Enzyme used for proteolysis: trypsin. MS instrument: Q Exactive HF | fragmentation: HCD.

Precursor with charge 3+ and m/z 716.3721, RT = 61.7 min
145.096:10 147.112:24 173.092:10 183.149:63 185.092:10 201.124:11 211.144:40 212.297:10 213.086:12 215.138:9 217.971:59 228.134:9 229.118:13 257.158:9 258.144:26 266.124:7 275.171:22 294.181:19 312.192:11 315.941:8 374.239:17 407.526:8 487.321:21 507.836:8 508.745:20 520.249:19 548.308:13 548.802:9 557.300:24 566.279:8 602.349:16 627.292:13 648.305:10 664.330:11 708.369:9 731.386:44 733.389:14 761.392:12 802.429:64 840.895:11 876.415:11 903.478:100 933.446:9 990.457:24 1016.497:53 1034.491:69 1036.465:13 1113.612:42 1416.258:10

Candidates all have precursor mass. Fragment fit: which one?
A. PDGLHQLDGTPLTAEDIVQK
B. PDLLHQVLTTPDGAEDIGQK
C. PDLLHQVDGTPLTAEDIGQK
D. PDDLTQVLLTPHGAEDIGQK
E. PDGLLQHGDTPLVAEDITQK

Answer: A
Tally of matched b and y ions: 18 for A, 3 for B, 3 for C, 3 for D and 10 for E.

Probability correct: 0.99
Ions assigned: 145.096 = TA-CO internal; 147.112 = y1; 173.092 = TA internal; 183.149 = PL-CO internal; 185.092 = a2; 201.124 = LD-CO internal; 211.144 = PL internal; 213.086 = b2; 215.138 = LT internal; 228.134 = VQ internal; 229.118 = LD internal; 257.158 = y2-H2O; 258.144 = y2-NH3; 266.124 = HQ internal; 275.171 = y2; 294.181 = TPL-H2O internal; 312.192 = TPL internal; 374.239 = y3; 487.321 = y4; 508.745 = b10-H2O++; 520.249 = b5; 548.308 = y10-H2O++; 548.802 = y10-NH3++; 557.300 = y10++; 566.279 = b11++; 602.349 = y5; 627.292 = PLTAED internal; 648.305 = b6; 664.330 = b13-H2O++; 731.386 = y6; 761.392 = b7; 802.429 = y7; 876.415 = b8; 903.478 = y8; 933.446 = b9; 1034.491 = b10; 1113.612 = y10